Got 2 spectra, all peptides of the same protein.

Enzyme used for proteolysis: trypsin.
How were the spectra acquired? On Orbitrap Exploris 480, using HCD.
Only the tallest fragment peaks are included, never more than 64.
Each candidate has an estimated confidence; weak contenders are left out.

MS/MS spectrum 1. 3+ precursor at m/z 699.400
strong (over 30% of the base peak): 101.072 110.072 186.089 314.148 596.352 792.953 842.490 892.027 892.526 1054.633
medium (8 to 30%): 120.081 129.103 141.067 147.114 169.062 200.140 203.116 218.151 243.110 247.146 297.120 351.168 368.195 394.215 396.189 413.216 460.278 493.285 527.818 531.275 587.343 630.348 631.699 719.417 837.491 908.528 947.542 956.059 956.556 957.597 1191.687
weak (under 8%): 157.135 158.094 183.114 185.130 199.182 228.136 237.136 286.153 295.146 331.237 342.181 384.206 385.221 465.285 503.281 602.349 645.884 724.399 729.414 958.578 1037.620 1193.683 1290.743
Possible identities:
* ANQVVFFVHPAANKIEIAK (confidence 0.99)
Annotation: 147.11 is y1 +K, 218.15 is y2 +A, 331.24 is y3 +I, 460.28 is y4 +E, 1054.63 is y10, 527.82 is y10^2, 1191.69 is y11 +H, 596.35 is y11^2, 1290.74 is y12 +V, 645.88 is y12^2, 719.42 is y13^2 +F, 792.95 is y14^2 +F, 842.49 is y15^2 +V, 892.03 is y16^2 +V, 956.06 is y17^2 +Q, 186.09 is b2 +AN, 314.15 is b3 +Q, 413.22 is b4 +V, 129.10 is y1-H2O, 200.14 is y2-H2O, 1037.62 is y10-NH3, 587.34 is y11-H2O^2, 947.54 is y17-NH3^2, 169.06 is b2-NH3, 297.12 is b3-NH3, 396.19 is b4-NH3, 158.09 is a2, 286.15 is a3, 385.22 is a4, 157.14 is internal IA-CO, 185.13 is internal IA, 228.14 is internal QV, 237.14 is internal VH, 243.11 is internal NQ, 247.15 is internal VF, 295.15 is internal FF, 342.18 is internal NQV, 384.21 is internal FVH, 394.22 is internal VFF, 493.29 is internal VVFF, 531.28 is internal FFVH, 101.07 is immonium Q, 110.07 is immonium H, 120.08 is immonium F, 892.53 is y16^2 isotope, 956.56 is y17^2 isotope

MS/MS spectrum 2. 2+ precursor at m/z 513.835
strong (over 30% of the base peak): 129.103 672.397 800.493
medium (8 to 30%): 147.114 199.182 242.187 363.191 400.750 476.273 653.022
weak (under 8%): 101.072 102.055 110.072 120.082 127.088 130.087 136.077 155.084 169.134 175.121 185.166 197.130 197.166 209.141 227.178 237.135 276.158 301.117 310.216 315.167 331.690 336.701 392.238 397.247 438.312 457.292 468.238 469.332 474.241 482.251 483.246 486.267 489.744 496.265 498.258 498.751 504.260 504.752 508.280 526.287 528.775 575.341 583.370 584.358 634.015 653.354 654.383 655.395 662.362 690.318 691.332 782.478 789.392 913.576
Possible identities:
* LLKPVISEK (confidence 0.99)
Annotation: 147.11 is y1 +K, 276.16 is y2 +E, 363.19 is y3 +S, 476.27 is y4 +I, 575.34 is y5 +V, 672.40 is y6 +P, 336.70 is y6^2, 800.49 is y7 +K, 400.75 is y7^2, 913.58 is y8 +L, 457.29 is y8^2, 227.18 is b2 +LL, 129.10 is y1-H2O, 130.09 is y1-NH3, 654.38 is y6-H2O, 782.48 is y7-H2O, 392.24 is y7-NH3^2, 199.18 is a2, 169.13 is internal PV-CO, 197.13 is internal PV, 242.19 is internal LK, 310.22 is internal PVI, 397.25 is internal PVIS, 438.31 is internal LKPV, 526.29 is internal PVISE, 102.06 is immonium E

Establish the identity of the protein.
Large ribosomal subunit protein uL23 (rplW, A0A4P6HMM8, Solidesulfovibrio carbinolicus).

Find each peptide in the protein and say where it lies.
LLKPVISEK (7-15), ANQVVFFVHPAANKIEIAK (23-41).

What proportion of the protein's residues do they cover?
The peptides include 28 of the 96 residues of the protein (29%).